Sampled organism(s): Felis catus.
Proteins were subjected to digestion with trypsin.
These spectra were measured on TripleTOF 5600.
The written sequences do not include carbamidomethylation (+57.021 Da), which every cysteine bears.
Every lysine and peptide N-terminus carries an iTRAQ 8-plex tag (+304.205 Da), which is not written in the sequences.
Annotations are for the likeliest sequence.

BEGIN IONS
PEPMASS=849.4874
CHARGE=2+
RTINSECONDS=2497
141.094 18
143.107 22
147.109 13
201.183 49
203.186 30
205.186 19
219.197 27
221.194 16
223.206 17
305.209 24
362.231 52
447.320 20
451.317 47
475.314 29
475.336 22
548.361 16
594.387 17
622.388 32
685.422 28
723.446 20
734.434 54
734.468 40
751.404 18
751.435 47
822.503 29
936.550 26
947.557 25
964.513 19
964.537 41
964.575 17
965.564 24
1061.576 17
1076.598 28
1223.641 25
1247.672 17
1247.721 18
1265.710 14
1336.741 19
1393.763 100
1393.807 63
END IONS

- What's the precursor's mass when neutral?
  Multiplying (m/z − 1.00728) by 2 gives a neutral mass of 1696.960 Da.

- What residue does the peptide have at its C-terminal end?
  K, that is, lysine.

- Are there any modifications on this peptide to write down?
  No, none.

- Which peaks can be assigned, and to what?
  y1 +K at 451.317; y5 at 947.557; y6 +E at 1076.598; y8 +LF at 1336.741; b1 +G at 362.231; b2 +L at 475.314; b3 +F at 622.388; b4 +E at 751.435; b6 +VN at 964.537; b7 +P at 1061.576; b8 +W at 1247.672; a2 at 447.320; a3 at 594.387; intact tag at 305.209

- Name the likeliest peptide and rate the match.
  {"GLFEVNPWK": "confident, 99%"}

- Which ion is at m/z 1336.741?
  The peak at m/z 1336.741 belongs to y8, i.e. the last 8 residues (LFEVNPWK), charge 1+.

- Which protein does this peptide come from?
  Adipocyte plasma membrane-associated protein (APMAP, A0ABI7VY13), residues 242 to 250.

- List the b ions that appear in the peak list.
  b1, b2, b3, b4, b6, b7 and b8.

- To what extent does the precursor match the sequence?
  -9.4 ppm, based on a calculated m/z of 849.4954.